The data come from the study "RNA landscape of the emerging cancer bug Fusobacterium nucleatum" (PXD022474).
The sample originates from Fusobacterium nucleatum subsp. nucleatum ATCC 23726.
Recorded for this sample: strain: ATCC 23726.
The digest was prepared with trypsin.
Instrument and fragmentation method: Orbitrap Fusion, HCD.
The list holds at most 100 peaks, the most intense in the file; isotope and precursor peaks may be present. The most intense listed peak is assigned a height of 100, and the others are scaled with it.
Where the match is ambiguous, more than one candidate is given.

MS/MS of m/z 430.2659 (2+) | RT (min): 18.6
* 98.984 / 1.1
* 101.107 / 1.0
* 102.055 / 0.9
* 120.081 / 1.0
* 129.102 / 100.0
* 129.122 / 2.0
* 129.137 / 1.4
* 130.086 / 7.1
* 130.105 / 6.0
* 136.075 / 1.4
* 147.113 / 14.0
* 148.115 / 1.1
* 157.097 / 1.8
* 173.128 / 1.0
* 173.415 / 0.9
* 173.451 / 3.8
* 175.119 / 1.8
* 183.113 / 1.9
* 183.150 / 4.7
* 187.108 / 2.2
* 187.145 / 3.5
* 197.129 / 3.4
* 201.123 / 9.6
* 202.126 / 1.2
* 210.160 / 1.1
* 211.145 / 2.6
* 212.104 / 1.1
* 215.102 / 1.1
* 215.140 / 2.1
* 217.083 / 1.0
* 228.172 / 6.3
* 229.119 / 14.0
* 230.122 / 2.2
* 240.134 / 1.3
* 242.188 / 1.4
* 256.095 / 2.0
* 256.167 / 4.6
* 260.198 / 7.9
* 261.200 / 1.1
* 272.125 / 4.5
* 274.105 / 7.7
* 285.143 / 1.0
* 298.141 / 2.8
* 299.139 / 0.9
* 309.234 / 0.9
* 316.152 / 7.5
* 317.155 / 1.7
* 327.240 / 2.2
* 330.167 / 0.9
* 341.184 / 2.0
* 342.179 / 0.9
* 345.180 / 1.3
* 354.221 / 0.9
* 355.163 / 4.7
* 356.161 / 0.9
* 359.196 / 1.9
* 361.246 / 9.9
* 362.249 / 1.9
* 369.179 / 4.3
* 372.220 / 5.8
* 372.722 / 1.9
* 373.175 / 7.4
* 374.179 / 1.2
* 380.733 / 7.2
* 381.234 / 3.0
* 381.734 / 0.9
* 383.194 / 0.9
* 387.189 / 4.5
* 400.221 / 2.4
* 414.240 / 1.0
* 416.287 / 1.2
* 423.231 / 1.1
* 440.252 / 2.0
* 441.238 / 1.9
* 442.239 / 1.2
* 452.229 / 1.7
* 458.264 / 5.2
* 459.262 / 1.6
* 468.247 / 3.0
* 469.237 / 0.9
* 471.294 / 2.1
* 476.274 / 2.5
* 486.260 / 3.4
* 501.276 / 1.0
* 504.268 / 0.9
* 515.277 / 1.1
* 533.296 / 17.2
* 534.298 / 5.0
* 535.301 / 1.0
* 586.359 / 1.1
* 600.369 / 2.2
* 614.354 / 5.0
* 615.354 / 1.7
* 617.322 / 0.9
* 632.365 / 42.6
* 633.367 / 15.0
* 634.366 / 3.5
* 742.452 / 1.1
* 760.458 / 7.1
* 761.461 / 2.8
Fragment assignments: 147.11 y1; 260.20 y2; 361.25 y3; 476.27 y4; 533.30 y5; 632.37 y6; 760.46 y7; 380.73 y7^2; 228.17 b2; 327.24 b3; 129.10 y1-H2O; 130.09 y1-NH3; 242.19 y2-H2O; 458.26 y4-H2O; 614.35 y6-H2O; 742.45 y7-H2O; 372.22 y7-NH3^2; 210.16 b2-H2O; 211.15 b2-NH3; 309.23 b3-H2O; 256.10 internal-GDT-H2O; 272.13 internal-VGD; 274.11 internal-GDT; 330.17 internal-DTL; 373.18 internal-VGDT; 387.19 internal-GDTL; 400.22 internal-KVGD; 101.11 immonium K; 148.12 y1 13C; 261.20 y2 13C; 362.25 y3 13C; 372.72 y7-NH3^2 13C; 374.18 internal-VGDT 13C; 381.23 y7^2 13C; 381.73 y7^2 13C2; 534.30 y5 13C; 535.30 y5 13C2; 615.35 y6-H2O 13C; 633.37 y6 13C; 634.37 y6 13C2; 761.46 y7 13C
Putative peptide: VKVGDTLK (99%)
Modified residues: none
Molecular formula: C38H70N10O12
Theoretical neutral mass: 858.5175 Da
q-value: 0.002
From protein: Transcription termination/antitermination protein NusA (nusA, D5RDJ3)
Residues: 93-100
Protein's organism: Fusobacterium nucleatum
Observed mass: 858.517 Da